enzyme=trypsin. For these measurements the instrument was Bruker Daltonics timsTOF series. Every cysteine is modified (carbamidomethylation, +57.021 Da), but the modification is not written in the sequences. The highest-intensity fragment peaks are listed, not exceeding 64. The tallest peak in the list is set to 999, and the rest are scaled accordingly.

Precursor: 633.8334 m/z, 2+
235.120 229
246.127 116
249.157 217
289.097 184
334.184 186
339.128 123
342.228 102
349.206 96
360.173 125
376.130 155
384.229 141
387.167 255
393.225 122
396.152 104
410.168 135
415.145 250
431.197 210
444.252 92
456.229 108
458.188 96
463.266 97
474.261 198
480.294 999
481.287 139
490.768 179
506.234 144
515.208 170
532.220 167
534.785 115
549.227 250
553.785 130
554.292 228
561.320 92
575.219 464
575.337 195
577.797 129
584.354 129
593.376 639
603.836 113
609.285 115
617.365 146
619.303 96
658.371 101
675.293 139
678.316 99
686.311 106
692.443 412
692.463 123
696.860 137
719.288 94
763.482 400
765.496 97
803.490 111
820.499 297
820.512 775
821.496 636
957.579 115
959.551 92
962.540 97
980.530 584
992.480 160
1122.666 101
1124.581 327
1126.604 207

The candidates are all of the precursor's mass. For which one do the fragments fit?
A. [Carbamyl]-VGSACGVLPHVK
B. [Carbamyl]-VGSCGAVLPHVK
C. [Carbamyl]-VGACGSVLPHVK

B

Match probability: 85%
Interpreted peaks: internal-CGA = 289.097, internal-PHV = 334.184, y4-NH3 = 463.266, y4 = 480.294, y9^2+ = 490.768, y11-H2O^2+ = 553.785, b6 = 575.219, y5 = 593.376, y6 = 692.443, y7 = 763.482, y8 = 820.499, y9 = 980.530, y11 = 1124.581